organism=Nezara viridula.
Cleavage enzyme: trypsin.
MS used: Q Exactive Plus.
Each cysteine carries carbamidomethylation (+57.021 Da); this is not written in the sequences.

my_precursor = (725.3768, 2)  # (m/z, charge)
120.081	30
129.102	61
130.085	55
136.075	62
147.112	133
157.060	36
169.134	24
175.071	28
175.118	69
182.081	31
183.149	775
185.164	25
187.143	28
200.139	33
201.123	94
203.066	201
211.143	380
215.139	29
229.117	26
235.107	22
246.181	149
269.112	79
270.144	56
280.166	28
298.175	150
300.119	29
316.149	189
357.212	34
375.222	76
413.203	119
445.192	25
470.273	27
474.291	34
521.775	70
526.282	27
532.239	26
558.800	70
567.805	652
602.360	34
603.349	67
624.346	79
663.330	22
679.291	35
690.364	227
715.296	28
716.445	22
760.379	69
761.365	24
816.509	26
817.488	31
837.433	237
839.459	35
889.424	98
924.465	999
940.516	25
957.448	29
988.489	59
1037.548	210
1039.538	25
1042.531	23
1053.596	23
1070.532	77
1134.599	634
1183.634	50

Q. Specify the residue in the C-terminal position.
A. K, lysine.

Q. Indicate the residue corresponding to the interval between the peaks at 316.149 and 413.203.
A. Between the peaks lies a gap of 97.054, matching proline (P), for which the residue mass is 97.053.

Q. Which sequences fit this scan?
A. SDLPISFSEVEVK
How sure: high, 99%

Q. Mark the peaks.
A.
924.465,y8
183.149,int LP-CO
567.805,y10++
1134.599,y10
211.143,int LP
837.433,y7
690.364,y6
1037.548,y9
203.066,b2
316.149,b3
298.175,int PIS
246.181,y2
147.112,y1
413.203,b4
201.123,int IS
624.346,y11++
375.222,y3
558.800,y10-H2O++
760.379,b7
129.102,y1-H2O
130.085,y1-NH3
474.291,y4
357.212,y3-H2O
120.081,imm F
175.071,a2
280.166,int PIS-H2O
526.282,b5
229.117,int DL
445.192,int SEVE
235.107,int SF

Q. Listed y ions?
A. y1, y2, y3, y4, y6, y7, y8, y9, y10 and y11.

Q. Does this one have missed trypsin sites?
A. None.